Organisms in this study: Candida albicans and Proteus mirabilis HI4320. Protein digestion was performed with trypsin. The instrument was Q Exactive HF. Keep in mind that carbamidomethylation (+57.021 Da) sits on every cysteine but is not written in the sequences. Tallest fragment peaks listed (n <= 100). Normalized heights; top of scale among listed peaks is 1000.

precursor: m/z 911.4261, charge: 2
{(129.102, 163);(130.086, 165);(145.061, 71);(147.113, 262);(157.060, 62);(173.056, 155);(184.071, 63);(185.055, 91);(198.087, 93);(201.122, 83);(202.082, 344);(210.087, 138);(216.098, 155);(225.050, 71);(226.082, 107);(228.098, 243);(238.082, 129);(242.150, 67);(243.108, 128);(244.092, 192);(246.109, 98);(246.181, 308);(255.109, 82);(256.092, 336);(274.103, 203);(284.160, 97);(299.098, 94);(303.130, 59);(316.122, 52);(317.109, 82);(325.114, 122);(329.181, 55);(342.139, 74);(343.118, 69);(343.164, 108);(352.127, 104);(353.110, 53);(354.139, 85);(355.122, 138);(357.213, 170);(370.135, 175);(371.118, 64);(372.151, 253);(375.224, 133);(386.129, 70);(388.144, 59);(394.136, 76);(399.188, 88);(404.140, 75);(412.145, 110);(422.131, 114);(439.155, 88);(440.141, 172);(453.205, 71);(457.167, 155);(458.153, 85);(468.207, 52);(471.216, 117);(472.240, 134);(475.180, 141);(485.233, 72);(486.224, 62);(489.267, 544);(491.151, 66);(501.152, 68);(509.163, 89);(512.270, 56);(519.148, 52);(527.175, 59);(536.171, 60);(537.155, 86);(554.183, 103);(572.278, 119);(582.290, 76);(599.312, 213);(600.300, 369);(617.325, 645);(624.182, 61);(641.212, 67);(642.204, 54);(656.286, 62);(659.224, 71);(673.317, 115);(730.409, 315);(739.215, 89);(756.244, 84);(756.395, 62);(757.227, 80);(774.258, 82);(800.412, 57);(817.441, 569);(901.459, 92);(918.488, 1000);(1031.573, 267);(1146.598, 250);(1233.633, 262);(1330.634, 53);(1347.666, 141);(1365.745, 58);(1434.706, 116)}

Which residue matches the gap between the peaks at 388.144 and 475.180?
For a gap of 87.036, the match is serine (S), with residue mass 87.032.

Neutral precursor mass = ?
With 1.00728 as the proton mass, (m/z − 1.00728) × 2 = 1820.838 Da.

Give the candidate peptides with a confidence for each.
N(+0.98)GTNSNSDITSIQNEVK
Match probability: 0.95
Not ruled out: none

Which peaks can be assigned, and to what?
y8 = 918.488, y5 = 617.325, y7 = 817.441, y4 = 489.267, y5-NH3 = 600.300, int(NS) = 202.082, b3-H2O = 256.092, y6 = 730.409, y2 = 246.181, y9 = 1031.573, y1 = 147.113, y11 = 1233.633, int(QNE) = 372.151, y10 = 1146.598, y5-H2O = 599.312, b3 = 274.103, int(NE) = 244.092, b4-H2O = 370.135, y3-H2O = 357.213, y1-NH3 = 130.086, y1-H2O = 129.102, int(TN) = 216.098, b5-H2O = 457.167, b2 = 173.056, b5 = 475.180, y12 = 1347.666, y4-NH3 = 472.240, y3 = 375.224, int(QN) = 243.108, y13 = 1434.706, int(NE-H2O) = 226.082, a3 = 246.109, int(NSD-H2O) = 299.098, int(TN-H2O) = 198.087, y8-NH3 = 901.459, int(QNE-H2O) = 354.139, b5-NH3 = 458.153, int(SI) = 201.122, b8-NH3 = 774.258, int(NSD) = 317.109, int(SNSD) = 404.140, int(IQNE) = 485.233, b7-NH3 = 659.224, a2 = 145.061, int(IQ) = 242.150, b4-NH3 = 371.118, int(NS-H2O) = 184.071, int(TNS) = 303.130, b4 = 388.144, y7-NH3 = 800.412, int(SIQ) = 329.181